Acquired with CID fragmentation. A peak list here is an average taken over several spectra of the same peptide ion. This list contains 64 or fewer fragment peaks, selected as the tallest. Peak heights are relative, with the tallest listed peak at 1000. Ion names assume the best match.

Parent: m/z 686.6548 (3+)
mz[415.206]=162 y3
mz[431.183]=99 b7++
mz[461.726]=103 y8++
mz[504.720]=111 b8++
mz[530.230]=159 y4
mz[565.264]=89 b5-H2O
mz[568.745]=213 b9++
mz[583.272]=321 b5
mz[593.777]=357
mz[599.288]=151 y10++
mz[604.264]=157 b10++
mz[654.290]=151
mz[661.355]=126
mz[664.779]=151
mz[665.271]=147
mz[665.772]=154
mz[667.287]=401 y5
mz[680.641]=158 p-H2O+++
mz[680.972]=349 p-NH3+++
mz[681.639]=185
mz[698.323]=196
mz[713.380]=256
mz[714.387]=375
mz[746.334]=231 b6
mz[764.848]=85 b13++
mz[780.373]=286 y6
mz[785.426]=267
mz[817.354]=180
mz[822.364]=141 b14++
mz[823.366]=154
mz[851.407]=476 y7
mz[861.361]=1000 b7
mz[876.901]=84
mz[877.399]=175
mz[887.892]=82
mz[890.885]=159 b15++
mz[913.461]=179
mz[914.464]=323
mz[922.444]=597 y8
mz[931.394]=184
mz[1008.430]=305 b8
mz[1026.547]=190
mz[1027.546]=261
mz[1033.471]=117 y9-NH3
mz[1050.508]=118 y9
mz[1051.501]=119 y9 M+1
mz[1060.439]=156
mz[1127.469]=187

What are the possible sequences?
{"ERPEAYDFQAALHDHMK": "99%"}

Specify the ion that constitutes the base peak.
The annotation at m/z 861.361 is b7, which stands for the first 7 residues (ERPEAYD), charge 1+.

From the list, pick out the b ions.
b5, b6, b7, b8, b9, b10, b13, b14 and b15.

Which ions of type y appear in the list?
y3, y4, y5, y6, y7, y8, y9 and y10.